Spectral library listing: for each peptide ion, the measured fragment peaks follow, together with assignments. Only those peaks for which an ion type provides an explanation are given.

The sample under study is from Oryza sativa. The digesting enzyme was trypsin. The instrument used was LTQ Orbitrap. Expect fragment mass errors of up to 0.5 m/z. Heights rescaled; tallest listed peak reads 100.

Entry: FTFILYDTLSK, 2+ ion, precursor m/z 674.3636
563.37 : 26 <y5>, 622.25 : 43 <b5>
665.23 : 24 <prec-H2O^2>, 726.37 : 100 <y6>
785.24 : 23 <b6>, 839.41 : 94 <y7>
952.50 : 53 <y8>, 1099.47 : 36 <y9>
Estimated probability: 99%

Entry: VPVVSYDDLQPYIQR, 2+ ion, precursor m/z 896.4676
395.16 : 5 <b4>, 676.38 : 100 <y5>
677.35 : 13 <y5 13C>, 760.39 : 5 <b7>
786.37 : 5 <y6-H2O>, 804.56 : 27 <y6>
847.15 : 12 <y14^2>, 875.39 : 7 <b8>
917.67 : 9 <y7>, 918.63 : 5 <y7 13C>
988.41 : 10 <b9>, 989.54 : 6 <b9 13C>
1032.65 : 8 <y8>, 1116.43 : 44 <b10>
1117.41 : 24 <b10 13C>, 1147.70 : 18 <y9>
1310.45 : 12 <y10>, 1379.56 : 5 <y11-H2O>
1397.71 : 32 <y11>, 1398.87 : 10 <y11 13C>
1496.82 : 17 <y12>, 1497.82 : 6 <y12 13C>
1617.77 : 4 <b14>
Estimated probability: 99%

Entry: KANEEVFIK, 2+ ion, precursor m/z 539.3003
242.24 : 3 <y2-H2O>, 260.24 : 7 <y2>
407.28 : 11 <y3>, 489.26 : 3 <y4-NH3>
506.28 : 10 <y4>, 530.75 : 100 <prec-H2O^2>
635.36 : 10 <y5>, 653.39 : 5 <b6-H2O>
654.42 : 6 <b6-NH3>, 671.27 : 11 <b6>
801.47 : 6 <b7-NH3>, 818.44 : 34 <b7>
878.39 : 26 <y7>, 914.54 : 6 <b8-NH3>
931.41 : 40 <b8>, 949.53 : 60 <y8>
950.45 : 3 <y8 13C>
Estimated probability: 99%

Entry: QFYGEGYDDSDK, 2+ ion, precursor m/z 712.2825
464.27 : 3 <y4>, 565.83 : 3 <y10-H2O^2>
574.73 : 9 <y10^2>, 579.29 : 9 <y5>
703.33 : 100 <prec-H2O^2>, 742.09 : 5 <y6>
799.30 : 27 <y7>, 928.35 : 4 <y8>
942.48 : 3 <b8-H2O>, 985.19 : 15 <y9>
1148.34 : 11 <y10>
Estimated probability: 99%

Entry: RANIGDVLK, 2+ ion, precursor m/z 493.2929
147.09 : 6 <y1>, 260.24 : 6 <y2>
359.37 : 26 <y3>, 360.38 : 4 <y3 13C>
455.35 : 3 <b4>, 484.67 : 20 <prec-H2O^2>
512.44 : 2 <b5>, 627.35 : 100 <b6>
628.34 : 26 <b6 13C>, 726.42 : 56 <b7>
727.40 : 12 <b7 13C>, 839.52 : 74 <b8>
840.50 : 19 <b8 13C>
Estimated probability: 99%